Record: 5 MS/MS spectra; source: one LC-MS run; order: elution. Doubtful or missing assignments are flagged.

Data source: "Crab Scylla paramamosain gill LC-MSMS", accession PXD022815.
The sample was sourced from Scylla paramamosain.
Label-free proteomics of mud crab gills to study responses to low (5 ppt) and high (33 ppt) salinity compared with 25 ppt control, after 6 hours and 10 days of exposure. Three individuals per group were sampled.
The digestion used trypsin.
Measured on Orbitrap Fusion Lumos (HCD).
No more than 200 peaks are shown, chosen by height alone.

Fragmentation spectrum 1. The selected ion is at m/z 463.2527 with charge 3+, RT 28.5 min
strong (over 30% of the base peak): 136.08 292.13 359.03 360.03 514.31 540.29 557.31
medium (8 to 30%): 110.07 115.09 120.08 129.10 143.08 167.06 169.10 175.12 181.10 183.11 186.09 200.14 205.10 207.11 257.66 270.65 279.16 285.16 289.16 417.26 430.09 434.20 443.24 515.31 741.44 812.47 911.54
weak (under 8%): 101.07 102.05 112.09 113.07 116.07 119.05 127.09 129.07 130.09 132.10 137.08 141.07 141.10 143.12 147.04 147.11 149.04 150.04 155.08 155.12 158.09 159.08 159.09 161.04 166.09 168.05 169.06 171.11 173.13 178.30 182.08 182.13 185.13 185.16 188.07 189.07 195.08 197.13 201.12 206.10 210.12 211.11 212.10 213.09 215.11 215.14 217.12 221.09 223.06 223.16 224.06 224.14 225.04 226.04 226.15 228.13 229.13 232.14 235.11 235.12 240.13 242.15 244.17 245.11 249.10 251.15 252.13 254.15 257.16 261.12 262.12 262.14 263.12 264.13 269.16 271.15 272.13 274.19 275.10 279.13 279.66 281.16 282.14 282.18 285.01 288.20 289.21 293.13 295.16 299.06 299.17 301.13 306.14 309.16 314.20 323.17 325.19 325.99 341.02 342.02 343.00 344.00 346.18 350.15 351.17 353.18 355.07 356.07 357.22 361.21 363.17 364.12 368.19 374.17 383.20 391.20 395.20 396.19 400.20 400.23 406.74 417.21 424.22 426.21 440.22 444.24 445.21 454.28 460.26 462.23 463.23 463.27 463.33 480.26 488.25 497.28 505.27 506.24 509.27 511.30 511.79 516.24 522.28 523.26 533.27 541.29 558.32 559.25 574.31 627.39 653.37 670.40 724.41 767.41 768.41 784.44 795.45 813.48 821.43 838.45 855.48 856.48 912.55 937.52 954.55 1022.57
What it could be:
  AAYQVANLPK[Carbamyl]GGR (fairly confident, 90%)
Chemical formula: C60H98N20O18
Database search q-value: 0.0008
Assigned peaks:
- immonium Y, 136.08
- y5-NH3, 540.29
- y5, 557.31
- y3, 289.16
- y4-NH3, 443.24
- a2, 115.09
- y1, 175.12
- y5-NH3^2, 270.65
- y5^2, 279.16
- b2, 143.08
- b4, 434.20
- internal VAN, 285.16
- internal YQV, 391.20
- y1-NH3, 158.09
- internal AYQ, 363.17
- y8, 855.48
- y8-NH3, 838.45
- internal QVA, 299.17
- immonium Q, 101.07
- y5 M+1, 558.32
- y3-NH3, 272.13
- b5, 533.27
- b3, 306.14
- y4, 460.26
- y5-NH3 M+1, 541.29
- y7-NH3, 767.41
- immonium Y M+1, 137.08
- y7, 784.44
- y9-NH3, 937.52
- y6, 670.40
- internal AYQV, 462.23
- y6-NH3, 653.37
- internal PK[Carbamyl]GG, 383.20
- a5, 505.27
- y2, 232.14
- y5^2 M+1, 279.66
- immonium R-NH3, 112.09
- y2-NH3, 215.11
- b5-NH3, 516.24
- y3-H2O, 271.15
- internal NLP, 325.19
- y7-NH3 M+1, 768.41
- y4-NH3 M+1, 444.24
- y9, 954.55
- y8 M+1, 856.48

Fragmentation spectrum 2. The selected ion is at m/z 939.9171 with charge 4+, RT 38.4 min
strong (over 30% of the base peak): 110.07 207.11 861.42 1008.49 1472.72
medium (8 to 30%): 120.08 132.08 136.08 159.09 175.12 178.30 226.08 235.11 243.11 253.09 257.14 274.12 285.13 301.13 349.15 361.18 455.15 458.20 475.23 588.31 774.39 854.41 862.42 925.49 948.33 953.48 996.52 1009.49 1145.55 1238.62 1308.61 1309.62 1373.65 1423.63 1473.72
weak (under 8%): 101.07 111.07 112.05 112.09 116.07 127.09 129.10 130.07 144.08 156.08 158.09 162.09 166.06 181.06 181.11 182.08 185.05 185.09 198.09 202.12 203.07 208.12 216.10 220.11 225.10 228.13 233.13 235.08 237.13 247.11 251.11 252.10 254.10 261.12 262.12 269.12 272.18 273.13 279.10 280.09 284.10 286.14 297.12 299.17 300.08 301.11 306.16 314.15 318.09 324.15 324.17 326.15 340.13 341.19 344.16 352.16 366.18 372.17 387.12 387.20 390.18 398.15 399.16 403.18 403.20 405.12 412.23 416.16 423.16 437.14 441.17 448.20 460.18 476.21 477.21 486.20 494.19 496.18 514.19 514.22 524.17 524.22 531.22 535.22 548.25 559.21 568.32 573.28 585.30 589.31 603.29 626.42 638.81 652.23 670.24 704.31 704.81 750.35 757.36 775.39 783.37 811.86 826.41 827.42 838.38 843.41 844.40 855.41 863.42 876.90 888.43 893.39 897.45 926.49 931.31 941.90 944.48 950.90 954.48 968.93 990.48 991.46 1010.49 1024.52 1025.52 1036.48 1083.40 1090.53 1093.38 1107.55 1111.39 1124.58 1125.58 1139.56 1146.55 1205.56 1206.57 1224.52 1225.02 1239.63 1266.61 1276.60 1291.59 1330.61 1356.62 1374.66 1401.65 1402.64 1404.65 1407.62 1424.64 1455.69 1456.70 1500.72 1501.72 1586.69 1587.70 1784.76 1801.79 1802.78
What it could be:
  SFNQAPSRPSSGGGAVHDSDSQYDYHFSWLNGER with an M+1 precursor (confident, 99%)
Chemical formula: C162H227N49O56
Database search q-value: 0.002
Assigned peaks:
- immonium H, 110.07
- a2, 207.11
- y8, 1008.49
- y7, 861.42
- a16, 1472.72
- immonium F, 120.08
- y1, 175.12
- y8 M+1, 1009.49
- internal HD, 253.09
- y9, 1145.55
- internal NQ, 243.11
- a15, 1373.65
- immonium Y, 136.08
- y10, 1308.61
- y7 M+1, 862.42
- a16 M+1, 1473.72
- y6, 774.39
- y4, 475.23
- y3, 361.18
- b2, 235.11
- y5, 588.31
- internal HDSD, 455.15
- y4-NH3, 458.20
- b3, 349.15
- internal YH, 301.13
- immonium W, 159.09
- internal HF-CO, 257.14
- y11, 1423.63
- internal SW, 274.12
- internal HF, 285.13
- y10 M+1, 1309.62
- y9 M+1, 1146.55
- a15 M+1, 1374.66
- internal SQ, 216.10
- b15, 1401.65
- b16, 1500.72
- y11 M+1, 1424.64
- y12 M+1, 1587.70
- internal PSR, 341.19
- internal NQA, 314.15
- internal FN, 262.12
- y1-NH3, 158.09
- a2 M+1, 208.12
- y8-NH3, 991.46
- y8-H2O, 990.48
- b8, 888.43
- y7-NH3, 844.40
- internal VH, 237.13
- b4, 477.21
- y12, 1586.69
- internal YHF, 448.20
- internal DSD, 318.09
- internal DS, 203.07
- immonium R-NH3, 112.09
- immonium Q, 101.07
- y9^2, 573.28
- internal NGE, 301.11
- b16 M+1, 1501.72
- y6 M+1, 775.39
- b24^2 M+1, 1225.02
- b18^2, 876.90
- internal VHD, 352.16
- b5, 548.25
- b5-NH3, 531.22
- y14 M+1, 1802.78
- y7-H2O, 843.41
- b24^2, 1224.52
- b15 M+1, 1402.64
- internal YH-CO, 273.13
- y14, 1801.79
- y3-NH3, 344.16
- y7 M+2, 863.42
- y6-NH3, 757.36
- y5 M+1, 589.31
- internal DSD-H2O, 300.08
- y14-NH3, 1784.76
- internal FNQ, 390.18
- internal DSQY, 494.19
- internal HFS, 372.17
- internal DSDS, 405.12
- internal HD-CO, 225.10
- b14, 1330.61
- internal HF M+1, 286.14
- y10-NH3, 1291.59
- b4-NH3, 460.18
- immonium H M+1, 111.07
- y8 M+2, 1010.49
- internal PS, 185.09
- internal DYH, 416.16
- b20-H2O^2, 968.93
- internal HD M+1, 254.10
- internal APSR, 412.23
- internal HDS, 340.13
- internal SWL, 387.20
- internal YD, 279.10
- internal LN, 228.13
- internal DS-H2O, 185.05
- internal YHFS, 535.22
- internal SQ-H2O, 198.09

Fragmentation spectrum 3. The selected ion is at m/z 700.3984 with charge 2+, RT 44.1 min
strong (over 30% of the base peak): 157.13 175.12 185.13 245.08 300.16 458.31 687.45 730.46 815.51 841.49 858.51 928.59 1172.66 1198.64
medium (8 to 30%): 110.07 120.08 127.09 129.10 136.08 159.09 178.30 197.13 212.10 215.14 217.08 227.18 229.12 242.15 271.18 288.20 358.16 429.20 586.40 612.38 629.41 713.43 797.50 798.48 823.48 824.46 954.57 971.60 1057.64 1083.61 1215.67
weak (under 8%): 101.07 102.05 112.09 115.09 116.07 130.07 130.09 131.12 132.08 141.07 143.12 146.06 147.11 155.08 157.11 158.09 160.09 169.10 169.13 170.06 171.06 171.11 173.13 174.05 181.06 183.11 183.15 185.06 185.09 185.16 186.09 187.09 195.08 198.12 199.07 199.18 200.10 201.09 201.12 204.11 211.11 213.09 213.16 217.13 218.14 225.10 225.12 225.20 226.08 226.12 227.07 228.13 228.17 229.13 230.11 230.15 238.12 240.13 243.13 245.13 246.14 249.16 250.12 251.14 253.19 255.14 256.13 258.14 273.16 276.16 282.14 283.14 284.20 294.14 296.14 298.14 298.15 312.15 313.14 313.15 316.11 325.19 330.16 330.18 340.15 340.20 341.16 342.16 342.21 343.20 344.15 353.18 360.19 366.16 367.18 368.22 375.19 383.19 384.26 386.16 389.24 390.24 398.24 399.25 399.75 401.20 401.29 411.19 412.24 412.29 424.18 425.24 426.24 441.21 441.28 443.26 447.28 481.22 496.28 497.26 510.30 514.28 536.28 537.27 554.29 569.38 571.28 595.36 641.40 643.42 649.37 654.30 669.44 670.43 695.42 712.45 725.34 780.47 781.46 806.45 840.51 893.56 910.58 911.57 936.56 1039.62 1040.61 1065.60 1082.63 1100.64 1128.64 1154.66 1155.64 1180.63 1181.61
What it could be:
  ALDELQTK[Carbamyl]GLIR (fairly confident, 90%)
Chemical formula: C60H106N18O20
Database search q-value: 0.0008
Assigned peaks:
- a2, 157.13
- internal DE, 245.08
- b3, 300.16
- y1, 175.12
- y4, 458.31
- y7, 858.51
- y7-NH3, 841.49
- b2, 185.13
- y6, 730.46
- y10-NH3, 1198.64
- y6-NH3, 713.43
- internal LDE, 358.16
- internal LD, 229.12
- y8, 971.60
- y8-NH3, 954.57
- internal DE-CO, 217.08
- b4, 429.20
- y2, 288.20
- y9-NH3, 1083.61
- y5-NH3, 612.38
- y5, 629.41
- internal QT-H2O, 212.10
- internal LQ, 242.15
- y2-NH3, 271.18
- y10, 1215.67
- internal EL-CO, 215.14
- internal LI, 227.18
- y9, 1100.64
- a4, 401.20
- internal LI-CO, 199.18
- internal LD-CO, 201.12
- y4-NH3, 441.28
- internal EL-H2O, 225.12
- internal LQT-H2O, 325.19
- internal EL, 243.13
- y3, 401.29
- y1-NH3, 158.09
- y7-H2O, 840.51
- internal LDE-H2O, 340.15
- immonium Q, 101.07
- internal QT, 230.11
- immonium E, 102.05
- b4-H2O, 411.19
- internal TK[Carbamyl]G, 330.18
- internal K[Carbamyl]GL, 342.21
- internal DE-H2O, 227.07
- internal GLI, 284.20
- internal TK[Carbamyl]-H2O, 255.14
- y9-H2O, 1082.63
- internal LQT, 343.20
- internal GL, 171.11
- b3-H2O, 282.14
- internal GL-CO, 143.12
- y6-H2O, 712.45
- internal K[Carbamyl]G, 229.13
- internal TK[Carbamyl]GL, 443.26
- immonium R-NH3, 112.09
- y3-NH3, 384.26
- y1-H2O, 157.11
- internal TK[Carbamyl], 273.16

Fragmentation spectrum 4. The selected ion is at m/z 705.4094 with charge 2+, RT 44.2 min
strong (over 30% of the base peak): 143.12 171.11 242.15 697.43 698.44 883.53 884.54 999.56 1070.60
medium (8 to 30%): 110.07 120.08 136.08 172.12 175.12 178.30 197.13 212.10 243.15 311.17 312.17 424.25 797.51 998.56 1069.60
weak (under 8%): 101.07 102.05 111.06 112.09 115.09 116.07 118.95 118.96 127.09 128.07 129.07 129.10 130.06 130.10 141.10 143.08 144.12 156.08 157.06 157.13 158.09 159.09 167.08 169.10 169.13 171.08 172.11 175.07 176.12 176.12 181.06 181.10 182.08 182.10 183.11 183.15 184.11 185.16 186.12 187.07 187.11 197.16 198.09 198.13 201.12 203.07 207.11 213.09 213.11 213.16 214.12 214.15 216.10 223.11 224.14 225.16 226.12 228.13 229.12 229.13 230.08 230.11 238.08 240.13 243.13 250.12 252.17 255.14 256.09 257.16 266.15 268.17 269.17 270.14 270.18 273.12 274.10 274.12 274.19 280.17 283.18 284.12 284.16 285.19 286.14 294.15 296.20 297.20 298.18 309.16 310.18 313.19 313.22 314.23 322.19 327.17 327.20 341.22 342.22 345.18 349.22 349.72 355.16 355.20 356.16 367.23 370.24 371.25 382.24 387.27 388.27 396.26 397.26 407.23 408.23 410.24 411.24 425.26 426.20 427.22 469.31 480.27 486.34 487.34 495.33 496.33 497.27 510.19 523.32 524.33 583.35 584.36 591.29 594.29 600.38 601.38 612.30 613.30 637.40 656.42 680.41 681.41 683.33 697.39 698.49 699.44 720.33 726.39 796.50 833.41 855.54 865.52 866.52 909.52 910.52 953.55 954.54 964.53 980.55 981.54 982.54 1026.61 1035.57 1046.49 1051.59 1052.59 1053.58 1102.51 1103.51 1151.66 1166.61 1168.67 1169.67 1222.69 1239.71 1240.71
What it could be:
  AVAVAN[Deamidated]SVPNVLVR (confident, 99%)
Chemical formula: C62H108N18O19
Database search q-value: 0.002
Assigned peaks:
- b2, 171.11
- b3, 242.15
- a2, 143.12
- y8, 883.53
- y6, 697.43
- internal VPN, 311.17
- y1, 175.12
- y10, 1069.60
- y9, 998.56
- internal PN, 212.10
- b3 M+1, 243.15
- b2 M+1, 172.12
- internal PNVL, 424.25
- internal VP, 197.13
- internal VPN M+1, 312.17
- a4, 313.22
- y7, 796.50
- y6-NH3, 680.41
- a2 M+1, 144.12
- internal PNVLV, 523.32
- y3, 387.27
- internal PNVL M+1, 425.26
- y6-NH3 M+1, 681.41
- y9-NH3, 981.54
- y2, 274.19
- internal VP-CO, 169.13
- y4, 486.34
- y1-NH3, 158.09
- internal AN[Deamidated]S-H2O, 256.09
- b4, 341.22
- y10-H2O, 1051.59
- y3-NH3, 370.24
- internal VAV, 270.18
- internal PNVLV M+1, 524.33
- y2-NH3, 257.16
- y1 M+1, 176.12
- internal VPNV, 410.24
- internal AN[Deamidated], 187.07
- internal VP M+1, 198.13
- internal VL-CO, 185.16
- immonium R-NH3, 112.09
- internal PN M+1, 213.11
- a4 M+1, 314.23
- y5-NH3, 583.35
- y3 M+1, 388.27
- internal VL, 213.16
- internal NV, 214.12
- y5, 600.38
- internal N[Deamidated]S-CO, 175.07
- y5-NH3 M+1, 584.36
- b3-H2O, 224.14
- internal AN[Deamidated]S, 274.10
- internal SV-H2O, 169.10
- internal NVL, 327.20
- internal PN-CO, 184.11
- internal N[Deamidated]S, 203.07
- internal SVP, 284.16
- y4 M+1, 487.34
- internal SVP-H2O, 266.15
- y11, 1168.67
- y4-NH3, 469.31
- y12, 1239.71
- a3, 214.15
- internal SV, 187.11
- internal NV-CO, 186.12
- y9-H2O, 980.55
- internal VAN[Deamidated], 286.14
- internal VPNV M+1, 411.24
- y3-NH3 M+1, 371.25
- y5 M+1, 601.38
- y8-H2O, 865.52

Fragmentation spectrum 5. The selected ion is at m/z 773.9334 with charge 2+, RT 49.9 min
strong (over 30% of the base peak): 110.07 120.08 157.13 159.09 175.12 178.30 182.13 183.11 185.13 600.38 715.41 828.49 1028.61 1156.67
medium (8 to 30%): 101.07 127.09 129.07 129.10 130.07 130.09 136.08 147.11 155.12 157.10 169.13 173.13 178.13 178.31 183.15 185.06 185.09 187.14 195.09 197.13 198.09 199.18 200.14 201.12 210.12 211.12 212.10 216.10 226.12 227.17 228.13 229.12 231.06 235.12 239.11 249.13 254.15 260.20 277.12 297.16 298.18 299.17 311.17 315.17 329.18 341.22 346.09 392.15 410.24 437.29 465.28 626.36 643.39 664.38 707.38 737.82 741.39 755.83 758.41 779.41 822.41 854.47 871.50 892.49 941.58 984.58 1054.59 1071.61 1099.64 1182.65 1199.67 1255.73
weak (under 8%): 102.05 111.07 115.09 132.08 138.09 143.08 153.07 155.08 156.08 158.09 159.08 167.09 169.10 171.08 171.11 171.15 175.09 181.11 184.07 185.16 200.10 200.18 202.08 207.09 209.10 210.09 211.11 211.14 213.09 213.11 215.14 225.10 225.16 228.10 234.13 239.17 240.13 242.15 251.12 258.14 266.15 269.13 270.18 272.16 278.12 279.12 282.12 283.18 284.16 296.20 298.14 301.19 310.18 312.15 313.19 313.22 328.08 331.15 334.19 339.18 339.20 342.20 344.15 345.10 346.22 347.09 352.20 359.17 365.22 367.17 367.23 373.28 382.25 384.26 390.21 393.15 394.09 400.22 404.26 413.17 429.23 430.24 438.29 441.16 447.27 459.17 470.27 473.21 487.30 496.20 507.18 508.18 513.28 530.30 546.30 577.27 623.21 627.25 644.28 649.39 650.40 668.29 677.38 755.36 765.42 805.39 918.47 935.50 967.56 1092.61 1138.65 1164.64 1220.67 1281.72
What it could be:
  AIVGASLIDIM[Oxidation]TK[Carbamyl]R (tentative, 40%)
  none of these (tentative, 60%)
Assigned peaks:
- a2, 157.13
- b2, 185.13
- y1, 175.12
- y7-CH4SO, 871.50
- y5-CH4SO, 643.39
- y6-CH4SO, 758.41
- y6, 822.41
- y5, 707.38
- b4, 341.22
- y8-CH4SO, 984.58
- y9-CH4SO, 1071.61
- y11-CH4SO, 1199.67
- y2, 346.22
- y7-NH3, 918.47
- y6-NH3, 805.39
- y4-CH4SO, 530.30
- y7, 935.50
- y3, 447.27
- parent-NH3^2, 765.42
- y1-NH3, 158.09
- y4-NH3, 577.27
- a4, 313.22